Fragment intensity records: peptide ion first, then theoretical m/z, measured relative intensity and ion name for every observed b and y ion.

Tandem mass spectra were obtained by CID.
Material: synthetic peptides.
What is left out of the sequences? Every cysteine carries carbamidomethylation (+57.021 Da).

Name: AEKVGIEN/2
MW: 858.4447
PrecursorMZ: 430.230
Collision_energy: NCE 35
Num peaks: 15
133.061 100 y1
201.087 420 b2
262.103 130 y2
299.682 40 b6++
329.182 220 b3
330.190 30 y6++
364.203 30 b7++
375.187 50 y3
394.711 70 y7++
485.272 40 b5
531.277 400 y5
598.356 240 b6
659.372 999 y6
727.398 370 b7
788.415 20 y7

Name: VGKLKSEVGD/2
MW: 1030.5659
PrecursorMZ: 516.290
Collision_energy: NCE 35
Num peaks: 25
157.097 33 b2
191.066 143 y2
263.689 22 b5++
285.192 143 b3
290.135 143 y3
307.205 33 b6++
317.656 22 y6++
371.727 55 b7++
374.198 66 y7++
398.276 571 b4
419.177 44 y4
421.261 702 b8++
438.245 724 y8++
449.771 812 b9++
466.756 999 y9++
506.209 505 y5
526.371 165 b5
613.403 77 b6
634.304 494 y6
742.446 428 b7
747.388 911 y7
841.514 373 b8
875.483 66 y8
898.536 88 b9
932.505 132 y9

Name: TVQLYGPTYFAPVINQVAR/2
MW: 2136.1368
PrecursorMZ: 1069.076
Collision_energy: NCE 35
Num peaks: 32
329.182 20 b3
442.266 70 b4
473.283 30 y4
587.326 280 y5
605.329 120 b5
662.351 100 b6
700.410 100 y6
738.404 20 y13++
766.915 60 y14++
799.478 20 y7
848.446 120 y15++
860.451 40 b8
896.531 999 y8
904.988 180 y16++
967.568 629 y9
969.018 460 y17++
1023.515 250 b9
1114.637 729 y10
1170.583 270 b10
1241.620 350 b11
1277.700 140 y11
1378.748 20 y12
1437.741 40 b13
1475.801 649 y13
1532.822 879 y14
1550.825 60 b14
1664.868 20 b15
1695.885 150 y15
1792.927 10 b16
1808.969 30 y16
1891.995 20 b17
1963.032 30 b18

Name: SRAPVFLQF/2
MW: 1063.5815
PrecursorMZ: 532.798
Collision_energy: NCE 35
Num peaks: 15
166.086 60 y1
244.140 20 b2
294.145 120 y2
315.178 20 b3
329.687 10 b6++
386.229 500 b7++
407.229 70 y3
450.259 999 b8++
511.299 160 b5
554.297 70 y4
658.367 250 b6
750.419 20 y6
771.451 300 b7
821.456 40 y7
899.510 220 b8

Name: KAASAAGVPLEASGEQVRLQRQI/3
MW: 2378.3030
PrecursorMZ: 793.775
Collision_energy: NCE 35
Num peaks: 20
271.176 28 b3
358.208 28 b4
429.246 55 b5
500.283 83 b6
520.820 28 y8++
557.304 28 b7
656.373 236 b8
657.404 111 y5
692.886 97 y12++
862.476 930 y15++
912.574 208 y7
940.521 583 y17++
976.040 486 y18++
995.552 28 b11
1011.558 513 y19++
1040.632 28 y8
1055.074 666 y20++
1060.582 28 b21++
1090.593 999 y21++
1126.111 985 y22++

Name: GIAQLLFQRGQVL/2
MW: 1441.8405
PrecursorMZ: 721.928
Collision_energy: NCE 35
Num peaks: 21
231.170 20 y2
416.250 10 y4
483.293 40 b5
514.306 20 b9++
542.817 40 b10++
572.352 70 y5
596.377 90 b6
601.356 30 y10++
606.846 380 b11++
636.875 30 y11++
656.380 999 b12++
693.417 50 y12++
700.410 70 y6
743.445 40 b7
847.478 140 y7
871.504 60 b8
960.562 80 y8
1027.605 110 b9
1073.647 30 y9
1084.626 40 b10
1212.685 90 b11

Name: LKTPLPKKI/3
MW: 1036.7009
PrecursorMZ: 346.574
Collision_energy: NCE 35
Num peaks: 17
132.102 20 y1
242.186 110 b2
243.176 140 y4++
260.197 40 y2
277.189 40 b5++
299.718 20 y5++
325.715 20 b6++
388.292 20 y3
389.763 40 b7++
398.768 999 y7++
440.287 50 b4
453.810 260 b8++
462.816 649 y8++
485.345 280 y4
553.371 20 b5
598.429 10 y5
695.481 30 y6

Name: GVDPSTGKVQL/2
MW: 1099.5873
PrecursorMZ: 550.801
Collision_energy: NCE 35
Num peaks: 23
260.160 50 y2
272.124 170 b3
359.229 50 y3
366.716 20 y7++
369.177 30 b4
371.690 50 b8++
415.243 999 y8++
421.224 20 b9++
456.209 50 b5
472.756 669 y9++
485.254 509 b10++
487.324 40 y4
522.290 50 y10++
544.345 50 y5
557.257 50 b6
614.278 30 b7
645.393 80 y6
732.425 110 y7
742.373 80 b8
829.478 450 y8
841.441 220 b9
944.505 150 y9
969.500 70 b10

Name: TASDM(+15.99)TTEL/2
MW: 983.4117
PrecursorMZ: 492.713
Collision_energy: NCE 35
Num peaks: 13
173.092 56 b2
260.124 84 b3
261.145 127 y2
362.192 225 y3
375.151 127 b4
463.240 436 y4
522.186 155 b5
610.275 141 y5
623.234 113 b6
724.282 295 b7
725.302 338 y6
812.334 28 y7
853.324 999 b8

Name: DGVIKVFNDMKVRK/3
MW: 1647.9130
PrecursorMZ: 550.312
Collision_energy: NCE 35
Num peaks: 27
173.056 21 b2
201.645 62 y3++
257.155 21 b5++
272.124 62 b3
331.213 250 y5++
385.208 42 b4
388.726 21 y6++
402.282 104 y3
437.245 62 b8++
494.759 62 b9++
513.303 83 b5
519.282 999 y8++
530.377 250 y4
560.279 42 b10++
568.816 166 y9++
612.372 83 b6
624.326 83 b11++
632.863 291 y10++
661.418 62 y5
689.405 416 y11++
738.940 62 y12++
751.911 146 b13++
759.440 21 b7
767.450 42 y13++
776.445 42 y6
873.483 62 b8
988.510 83 b9